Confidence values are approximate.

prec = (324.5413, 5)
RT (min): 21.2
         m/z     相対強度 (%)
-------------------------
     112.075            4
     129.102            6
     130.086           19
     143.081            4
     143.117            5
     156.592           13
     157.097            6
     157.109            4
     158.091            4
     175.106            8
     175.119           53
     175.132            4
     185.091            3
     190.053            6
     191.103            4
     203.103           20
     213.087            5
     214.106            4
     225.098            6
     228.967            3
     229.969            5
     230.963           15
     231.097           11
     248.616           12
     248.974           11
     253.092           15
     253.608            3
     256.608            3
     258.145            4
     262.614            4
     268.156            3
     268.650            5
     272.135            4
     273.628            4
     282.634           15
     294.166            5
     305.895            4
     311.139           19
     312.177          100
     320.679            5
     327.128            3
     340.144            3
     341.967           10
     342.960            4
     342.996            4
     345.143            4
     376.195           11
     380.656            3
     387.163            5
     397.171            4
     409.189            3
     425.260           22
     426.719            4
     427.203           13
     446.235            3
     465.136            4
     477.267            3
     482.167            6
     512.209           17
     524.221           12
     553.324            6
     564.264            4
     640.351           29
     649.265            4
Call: (+42.01)-M(+15.99)DRDHINDHDHR, probability 0.99
PTMs: acetylation on the N-terminus and oxidation on M1
Calculated monoisotopic mass: 1617.6703 Da
Bonds covered: 8 of 11
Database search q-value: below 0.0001
Protein match: Protein SNA3 (SNA3, P14359)
Measured neutral mass: 1617.670 Da
Order not fixed by the main ion series: D2-R3, D4-I6
What each peak is:
y1	175.119
y2	312.177
y2^2	156.592
y3	427.203
y3^2	214.106
y4	564.264
y4^2	282.634
y5^2	340.144
y6^2	397.171
b1	190.053
b3^2	231.097
y1-H2O	157.109
y1-NH3	158.091
y2-H2O	294.166
y3-H2O	409.189
y4-H2O^2	273.628
b4-CH4SO	512.209
b5-CH4SO	649.265
internal-DRD	387.163
internal-DRDH	524.221

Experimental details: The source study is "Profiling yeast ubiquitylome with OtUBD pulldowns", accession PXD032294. The sample was obtained from Saccharomyces cerevisiae. Experimental condition: material: whole cell lysate, affinity pulldown eluate; medium: YPD; time: mid-exponential phase. Proteins were proteolysed with trypsin. Instrument | Q Exactive.